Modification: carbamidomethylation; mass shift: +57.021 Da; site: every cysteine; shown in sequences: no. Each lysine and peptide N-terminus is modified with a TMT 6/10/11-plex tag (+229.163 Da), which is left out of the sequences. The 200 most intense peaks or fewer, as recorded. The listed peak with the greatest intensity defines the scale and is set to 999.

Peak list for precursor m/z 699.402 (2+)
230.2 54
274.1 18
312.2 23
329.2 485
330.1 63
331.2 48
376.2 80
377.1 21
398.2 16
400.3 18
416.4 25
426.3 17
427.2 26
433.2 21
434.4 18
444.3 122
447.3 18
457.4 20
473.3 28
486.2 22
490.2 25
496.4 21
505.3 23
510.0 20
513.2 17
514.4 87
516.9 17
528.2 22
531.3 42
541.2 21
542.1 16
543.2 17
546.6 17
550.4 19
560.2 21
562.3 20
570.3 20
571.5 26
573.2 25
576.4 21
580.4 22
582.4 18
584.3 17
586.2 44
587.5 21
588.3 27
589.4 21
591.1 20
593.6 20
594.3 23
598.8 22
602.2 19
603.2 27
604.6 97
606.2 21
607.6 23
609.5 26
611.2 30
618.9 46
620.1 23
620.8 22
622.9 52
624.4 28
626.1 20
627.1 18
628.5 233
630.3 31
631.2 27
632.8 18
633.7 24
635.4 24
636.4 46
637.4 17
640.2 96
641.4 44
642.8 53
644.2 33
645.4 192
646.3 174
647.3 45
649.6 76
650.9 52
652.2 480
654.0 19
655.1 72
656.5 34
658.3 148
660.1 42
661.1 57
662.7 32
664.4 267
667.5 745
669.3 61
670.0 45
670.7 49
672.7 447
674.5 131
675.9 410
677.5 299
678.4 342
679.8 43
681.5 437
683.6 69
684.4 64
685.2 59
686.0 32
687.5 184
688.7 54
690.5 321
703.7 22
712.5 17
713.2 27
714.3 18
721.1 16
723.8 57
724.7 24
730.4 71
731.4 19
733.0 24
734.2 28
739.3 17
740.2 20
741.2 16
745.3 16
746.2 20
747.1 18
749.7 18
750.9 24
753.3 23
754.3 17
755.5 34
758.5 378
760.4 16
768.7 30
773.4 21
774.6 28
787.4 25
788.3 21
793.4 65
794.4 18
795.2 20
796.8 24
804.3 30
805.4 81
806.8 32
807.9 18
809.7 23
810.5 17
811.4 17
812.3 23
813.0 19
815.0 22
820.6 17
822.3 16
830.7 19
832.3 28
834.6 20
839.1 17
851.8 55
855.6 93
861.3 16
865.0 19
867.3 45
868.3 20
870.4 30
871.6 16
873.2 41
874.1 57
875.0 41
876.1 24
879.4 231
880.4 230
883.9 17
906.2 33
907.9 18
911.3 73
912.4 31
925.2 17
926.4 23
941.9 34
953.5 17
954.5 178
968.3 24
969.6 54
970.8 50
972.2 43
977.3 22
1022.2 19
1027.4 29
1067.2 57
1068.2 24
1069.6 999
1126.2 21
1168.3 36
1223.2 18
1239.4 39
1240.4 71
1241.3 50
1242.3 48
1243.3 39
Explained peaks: 1069.6 is b9, 329.2 is y3, 758.5 is b6, 690.5 is prec-H2O++, 645.4 is b5, 954.5 is y10, 444.3 is b2 or y4, 640.2 is y6, 855.6 is b7, 793.4 is y8-NH3, 641.4 is y6 iso1, 531.3 is b3, 588.3 is b4, 416.4 is a2, 794.4 is y8-NH3 iso1
Best candidate: TLSGGIPVN[Deamidated]GPR 99%
PTMs: deamidation on N9 | Theoretical neutral mass: 1396.7877 Da | Share of listed intensity explained: 24% | Source protein: Guanylate-binding protein 2 (GBP2, P32456) | Location: 279-290 | Protein's organism: Homo sapiens | Precursor neutral mass: 1396.789 Da

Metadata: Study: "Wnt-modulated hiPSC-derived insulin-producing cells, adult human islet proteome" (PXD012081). Biological source: Homo sapiens. Sample details: run type: fraction series; material: hiPSC-derived pancreatic endocrine cells and adult pancreatic islets (mixed in TMT pool); extract: basic pH reversed-phase peptide fraction. Digestion enzyme: trypsin. Acquisition details: instrument Orbitrap Fusion, fragmentation CID. Fragment m/z values are accurate only to about 0.5.